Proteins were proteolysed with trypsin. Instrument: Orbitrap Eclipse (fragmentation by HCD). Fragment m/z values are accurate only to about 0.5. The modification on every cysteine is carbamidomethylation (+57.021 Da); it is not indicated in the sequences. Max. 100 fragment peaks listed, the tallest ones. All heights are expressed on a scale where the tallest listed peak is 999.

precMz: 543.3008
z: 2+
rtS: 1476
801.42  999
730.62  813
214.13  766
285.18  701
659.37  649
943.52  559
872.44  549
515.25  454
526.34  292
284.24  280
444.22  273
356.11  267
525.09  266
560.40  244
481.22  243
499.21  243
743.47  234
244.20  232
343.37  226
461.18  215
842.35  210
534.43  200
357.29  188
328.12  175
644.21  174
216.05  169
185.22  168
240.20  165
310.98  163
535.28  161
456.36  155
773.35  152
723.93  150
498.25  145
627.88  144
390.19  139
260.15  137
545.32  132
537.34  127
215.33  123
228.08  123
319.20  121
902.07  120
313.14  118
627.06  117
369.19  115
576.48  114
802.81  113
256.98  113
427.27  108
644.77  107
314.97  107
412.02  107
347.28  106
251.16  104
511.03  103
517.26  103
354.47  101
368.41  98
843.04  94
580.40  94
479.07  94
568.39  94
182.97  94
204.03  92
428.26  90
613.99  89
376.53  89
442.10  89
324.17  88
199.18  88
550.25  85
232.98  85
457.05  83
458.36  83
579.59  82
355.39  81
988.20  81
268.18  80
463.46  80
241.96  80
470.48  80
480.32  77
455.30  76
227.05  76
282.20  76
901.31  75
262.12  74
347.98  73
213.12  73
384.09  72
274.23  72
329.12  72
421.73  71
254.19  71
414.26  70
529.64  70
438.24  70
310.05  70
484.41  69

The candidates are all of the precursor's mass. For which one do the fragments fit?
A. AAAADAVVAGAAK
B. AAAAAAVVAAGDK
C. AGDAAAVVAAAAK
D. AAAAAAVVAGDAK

Choose B, AAAAAAVVAAGDK. The number of matched b and y ions is 6 for A, 15 for B, 6 for C and 13 for D.

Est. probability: 0.99
Fragment matches:
y(2)+ 262.12
y(3)+ 319.20
y(4)+ 390.19
y(5)+ 461.18
y(6)+ 560.40
y(7)+ 659.37
y(8)+ 730.62
y(9)+ 801.42
y(10)+ 872.44
y(11)+ 943.52
b(3)+ 214.13
b(4)+ 285.18
b(5)+ 356.11
b(6)+ 427.27
b(7)+ 526.34
y(5)-NH3+ 444.22
parent-H2O++ 534.43